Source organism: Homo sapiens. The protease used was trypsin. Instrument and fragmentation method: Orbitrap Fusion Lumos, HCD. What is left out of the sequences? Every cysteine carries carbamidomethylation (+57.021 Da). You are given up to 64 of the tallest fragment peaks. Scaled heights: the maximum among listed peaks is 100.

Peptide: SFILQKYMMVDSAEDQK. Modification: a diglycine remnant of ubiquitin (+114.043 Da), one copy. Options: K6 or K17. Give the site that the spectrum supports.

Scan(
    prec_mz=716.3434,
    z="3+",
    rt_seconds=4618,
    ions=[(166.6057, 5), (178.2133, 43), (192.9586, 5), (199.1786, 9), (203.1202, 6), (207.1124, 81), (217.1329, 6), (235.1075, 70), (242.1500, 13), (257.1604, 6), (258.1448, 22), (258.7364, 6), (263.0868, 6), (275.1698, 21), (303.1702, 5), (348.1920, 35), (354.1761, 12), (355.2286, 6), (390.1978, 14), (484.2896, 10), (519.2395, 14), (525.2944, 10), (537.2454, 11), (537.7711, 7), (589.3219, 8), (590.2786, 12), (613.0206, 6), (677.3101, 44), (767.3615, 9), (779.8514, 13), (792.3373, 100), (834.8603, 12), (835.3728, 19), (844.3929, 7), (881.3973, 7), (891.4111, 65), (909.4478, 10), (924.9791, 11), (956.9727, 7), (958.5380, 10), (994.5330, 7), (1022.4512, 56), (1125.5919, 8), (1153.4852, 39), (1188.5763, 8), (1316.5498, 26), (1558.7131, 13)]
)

There is a fit between y6 at 677.3101, y7 at 792.3373 and y9 at 1022.4512 and K6, and none between y6 at 677.3101, y7 at 792.3373 and y9 at 1022.4512 and K17. Result: site K6, SFILQK(gg)YMMVDSAEDQK.

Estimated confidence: confident, 99%
Peak identities: 207.11 [a2]; 235.11 [b2]; 242.15 [int LQ]; 257.16 [y2-H2O]; 258.14 [y2-NH3]; 263.09 [int MM]; 275.17 [y2]; 348.19 [b3]; 390.20 [y3]; 484.29 [int LQK(gg)]; 519.24 [y4]; 537.25 [int K(gg)YM]; 590.28 [y5]; 677.31 [y6]; 779.85 [y12 2+]; 792.34 [y7]; 834.86 [y13-H2O 2+]; 835.37 [y13-NH3 2+]; 891.41 [y8]; 956.97 [y15 2+]; 994.53 [b7]; 1022.45 [y9]; 1125.59 [b8]; 1153.49 [y10]; 1316.55 [y11]; 1558.71 [y12]